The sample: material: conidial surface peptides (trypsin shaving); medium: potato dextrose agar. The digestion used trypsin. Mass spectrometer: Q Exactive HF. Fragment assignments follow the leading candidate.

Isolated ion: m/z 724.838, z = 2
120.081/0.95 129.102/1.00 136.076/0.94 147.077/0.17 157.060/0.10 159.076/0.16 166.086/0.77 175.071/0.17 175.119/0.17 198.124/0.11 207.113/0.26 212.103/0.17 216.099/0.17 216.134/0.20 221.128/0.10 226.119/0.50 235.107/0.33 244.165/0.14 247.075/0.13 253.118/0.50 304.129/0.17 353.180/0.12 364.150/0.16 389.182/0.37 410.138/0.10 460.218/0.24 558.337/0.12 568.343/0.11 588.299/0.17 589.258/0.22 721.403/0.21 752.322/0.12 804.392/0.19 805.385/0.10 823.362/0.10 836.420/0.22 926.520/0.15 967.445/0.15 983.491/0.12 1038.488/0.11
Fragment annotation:
120.081 → imm. F
136.076 → imm. Y
166.086 → y(1)
253.118 → y(2)
226.119 → PQ internal
389.182 → PQY internal
235.107 → y(2)-H2O
460.218 → PQYA internal
589.258 → PQYAE internal
216.134 → b(2)
804.392 → b(7)
175.071 → SS internal
147.077 → SS-CO internal
159.076 → AS internal
364.150 → YAE internal
967.445 → b(8)
752.322 → PQYAEY internal
1038.488 → b(9)
198.124 → b(2)-H2O
157.060 → SS-H2O internal
Putative IDs:
#1 SKPQYAEYAASSF: secure, 99%
Molecular formula: C66H93N15O22; Bonds covered: 6 of 12; Protein match: Exo-beta-1,3-glucanase Exg0 (AFUA_1G14450, E9R226); Position in protein: 569-581; Measured neutral mass: 1447.661 Da; Peptide ends: one end was not made by the enzyme; Residues whose order the peaks leave open: S1-K2, P3-E7, A10-S11